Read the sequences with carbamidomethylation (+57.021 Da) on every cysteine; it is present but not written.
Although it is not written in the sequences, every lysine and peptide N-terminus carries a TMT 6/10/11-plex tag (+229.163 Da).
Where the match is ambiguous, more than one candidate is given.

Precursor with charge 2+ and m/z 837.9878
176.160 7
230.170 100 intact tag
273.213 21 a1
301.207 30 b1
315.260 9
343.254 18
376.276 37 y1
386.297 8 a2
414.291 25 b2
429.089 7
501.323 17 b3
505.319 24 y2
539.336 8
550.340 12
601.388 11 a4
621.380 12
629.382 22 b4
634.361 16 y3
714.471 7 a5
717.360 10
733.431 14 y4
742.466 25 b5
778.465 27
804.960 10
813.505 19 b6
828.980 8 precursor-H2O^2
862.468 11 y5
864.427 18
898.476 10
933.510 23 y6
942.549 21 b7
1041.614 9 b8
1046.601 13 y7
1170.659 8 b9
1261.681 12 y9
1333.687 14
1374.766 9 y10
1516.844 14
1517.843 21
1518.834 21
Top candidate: ALSQLAEVEEK
How sure: 0.99
Backbone bonds with an ion: 10 of 10
Order not fixed by the main ion series: none

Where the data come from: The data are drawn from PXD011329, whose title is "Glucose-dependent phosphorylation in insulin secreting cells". The sample under study is from Rattus norvegicus. The sample: strain: INS-1E; material: cell lysate; medium: Krebs-Ringer bicarbonate HEPES buffer; multiplexed conditions: high glucose 16.7 mM and low glucose 2.5 mM at 5, 30 and 60 min. Proteins were cut into peptides with trypsin. The peptides were measured on LTQ Orbitrap Elite.